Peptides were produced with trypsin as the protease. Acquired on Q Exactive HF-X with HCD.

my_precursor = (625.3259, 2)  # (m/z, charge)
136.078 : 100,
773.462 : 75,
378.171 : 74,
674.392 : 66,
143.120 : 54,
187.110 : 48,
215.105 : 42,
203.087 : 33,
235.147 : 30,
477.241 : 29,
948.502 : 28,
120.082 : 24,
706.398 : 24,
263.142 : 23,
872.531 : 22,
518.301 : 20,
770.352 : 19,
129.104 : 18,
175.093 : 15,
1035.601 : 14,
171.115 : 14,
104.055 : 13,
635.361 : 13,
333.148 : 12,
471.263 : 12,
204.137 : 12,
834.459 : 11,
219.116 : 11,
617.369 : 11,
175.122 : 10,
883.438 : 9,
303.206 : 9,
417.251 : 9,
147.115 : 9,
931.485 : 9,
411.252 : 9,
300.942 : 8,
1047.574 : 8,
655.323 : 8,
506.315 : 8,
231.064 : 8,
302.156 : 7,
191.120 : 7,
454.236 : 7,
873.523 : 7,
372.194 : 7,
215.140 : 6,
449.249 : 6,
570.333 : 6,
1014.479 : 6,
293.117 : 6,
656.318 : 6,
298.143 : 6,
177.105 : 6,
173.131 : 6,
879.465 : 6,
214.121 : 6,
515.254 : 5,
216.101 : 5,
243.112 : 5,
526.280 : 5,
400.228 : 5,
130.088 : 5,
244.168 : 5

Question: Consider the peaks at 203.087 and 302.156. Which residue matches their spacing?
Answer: The two peaks differ by 99.069; this matches valine (V), residue mass 99.068.

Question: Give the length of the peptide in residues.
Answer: Number of residues: 11.

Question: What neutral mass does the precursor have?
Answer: By the relation M = (m/z − 1.00728) × 2, M is 1248.637 Da.

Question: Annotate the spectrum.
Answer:
mz,ion
175.122,y1 +R
506.315,y4 +FLA
635.361,y5 +E
706.398,y6 +A
834.459,y7 +Q
948.502,y8 +N
1047.574,y9 +V
203.087,b2 +MA
302.156,b3 +V
175.093,a2
104.055,Imm-M
120.082,Imm-F

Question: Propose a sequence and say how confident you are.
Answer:
1. MAVNQAEFLAR (confidence 0.90)
Probable second peptide in the scan: DVYVVGVTNVGK (2+), giving y1 147.115, y2 204.137, b2 215.105, y3 303.206, b3 378.171, y4 417.251, b4 477.241, y5 518.301, y6 617.369, y7 674.392, y8 773.462, y9 872.531, y10 1035.601